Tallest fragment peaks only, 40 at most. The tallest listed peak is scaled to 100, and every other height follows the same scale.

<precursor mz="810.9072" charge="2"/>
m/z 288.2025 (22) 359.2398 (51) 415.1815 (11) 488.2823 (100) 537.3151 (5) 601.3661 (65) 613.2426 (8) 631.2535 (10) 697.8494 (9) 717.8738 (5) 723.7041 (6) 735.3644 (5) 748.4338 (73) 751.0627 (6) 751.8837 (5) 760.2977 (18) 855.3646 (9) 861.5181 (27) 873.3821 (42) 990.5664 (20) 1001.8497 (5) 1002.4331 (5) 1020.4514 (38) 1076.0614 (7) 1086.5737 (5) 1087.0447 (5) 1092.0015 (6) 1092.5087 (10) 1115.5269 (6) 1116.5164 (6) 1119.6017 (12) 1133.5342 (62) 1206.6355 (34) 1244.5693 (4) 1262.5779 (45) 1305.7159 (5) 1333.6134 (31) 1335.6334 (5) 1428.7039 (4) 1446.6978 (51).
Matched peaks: 288.2025 y2 | 359.2398 y3 | 488.2823 y4 | 601.3661 y5 | 748.4338 y6 | 861.5181 y7 | 990.5664 y8 | 1119.6017 y9 | 1206.6355 y10 | 717.8738 y12^2 | 415.1815 b4 | 631.2535 b6 | 760.2977 b7 | 873.3821 b8 | 1020.4514 b9 | 1133.5342 b10 | 1262.5779 b11 | 1333.6134 b12 | 1446.6978 b13 | 613.2426 b6-H2O | 855.3646 b8-H2O | 1002.4331 b9-H2O | 1115.5269 b10-H2O | 1244.5693 b11-H2O
Call: ADEVSEELFLEAIR
Posterior probability: 99%
Modifications: none
Formula: C71H113N17O26
Monoisotopic mass: 1619.8043 Da
Matched intensity: 89%
Order not fixed by the main ion series: A1-D2, E3-V4

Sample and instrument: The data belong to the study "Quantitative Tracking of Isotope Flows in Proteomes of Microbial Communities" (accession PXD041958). Conditions of this sample: organism: acid mine drainage microbial community; material: biofilm; time: time point 0; setting: laboratory bioreactor, 40 °C, aerobic. Protein cleavage by trypsin. Instrument: LTQ Orbitrap Velos (fragmentation by CID).